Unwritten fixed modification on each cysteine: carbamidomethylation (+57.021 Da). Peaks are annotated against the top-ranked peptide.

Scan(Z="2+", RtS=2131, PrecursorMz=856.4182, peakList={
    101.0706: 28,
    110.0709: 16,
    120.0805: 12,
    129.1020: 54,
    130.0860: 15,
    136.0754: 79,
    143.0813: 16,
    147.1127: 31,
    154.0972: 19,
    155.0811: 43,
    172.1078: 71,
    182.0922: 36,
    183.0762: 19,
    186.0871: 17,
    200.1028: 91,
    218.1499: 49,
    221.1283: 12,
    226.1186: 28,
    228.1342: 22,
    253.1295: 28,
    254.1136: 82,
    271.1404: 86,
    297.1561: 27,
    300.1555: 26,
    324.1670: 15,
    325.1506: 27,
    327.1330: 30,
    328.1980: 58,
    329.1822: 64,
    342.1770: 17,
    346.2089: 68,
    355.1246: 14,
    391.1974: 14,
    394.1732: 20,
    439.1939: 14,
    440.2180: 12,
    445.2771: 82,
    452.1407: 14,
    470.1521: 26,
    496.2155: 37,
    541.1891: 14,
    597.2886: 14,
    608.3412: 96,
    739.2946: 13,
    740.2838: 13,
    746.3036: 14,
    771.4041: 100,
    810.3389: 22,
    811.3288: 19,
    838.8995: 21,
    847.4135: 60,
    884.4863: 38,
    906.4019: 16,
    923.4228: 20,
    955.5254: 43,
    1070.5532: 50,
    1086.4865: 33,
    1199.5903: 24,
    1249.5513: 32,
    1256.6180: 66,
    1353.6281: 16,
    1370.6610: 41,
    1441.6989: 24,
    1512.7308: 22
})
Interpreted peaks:
y6	771.4041
y5	608.3412
b2	200.1028
b3	271.1404
y4	445.2771
b3-17	254.1136
imm Y	136.0754
a2	172.1078
y3	346.2089
y11	1256.6180
y3-17	329.1822
prec-18^2	847.4135
y3-18	328.1980
y1-18	129.1020
y9	1070.5532
y2	218.1499
y8	955.5254
y12	1370.6610
y7	884.4863
b6-17	496.2155
b2-18	182.0922
b11-18	1086.4865
b12-18	1249.5513
y1	147.1127
int. YY	327.1330
b3-18	253.1295
a1	101.0706
b4-17	325.1506
int. DAL	300.1555
y13	1441.6989
y10	1199.5903
int. VQ	228.1342
y14	1512.7308
b9-18	810.3389
b10-18	923.4228
b9-17	811.3288
b2-17	183.0762
int. AN	186.0871
b4	342.1770
y12-17	1353.6281
int. AA	143.0813
y1-17	130.0860
b4-18	324.1670
int. YVQ	391.1974
b5-17	439.1939
b8-18	739.2946
b8-17	740.2838
int. LYY	440.2180
Top candidate: QAAANGQ[Deamidated]DALYYVQAK
Reliability: 0.99
Modifications: deamidation on Q7; Elemental formula: C75H114N20O26; Theoretical neutral mass: 1710.8213 Da; Mass error: +0.3 ppm; Bonds covered: 14 of 15; Stretches of unproven order: Q1-A2

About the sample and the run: Sample: Prevotella intermedia ATCC 25611 = DSM 20706. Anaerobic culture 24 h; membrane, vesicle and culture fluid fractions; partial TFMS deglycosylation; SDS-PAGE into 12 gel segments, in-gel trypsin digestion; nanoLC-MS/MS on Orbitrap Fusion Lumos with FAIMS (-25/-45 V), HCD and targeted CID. Recorded for this sample: strain: ATCC 25611; medium: brain-heart infusion and tryptic soy broth with hemin, vitamin K and cysteine; time: 24 h growth. Enzyme used for proteolysis: trypsin. Instrument = Orbitrap Fusion Lumos.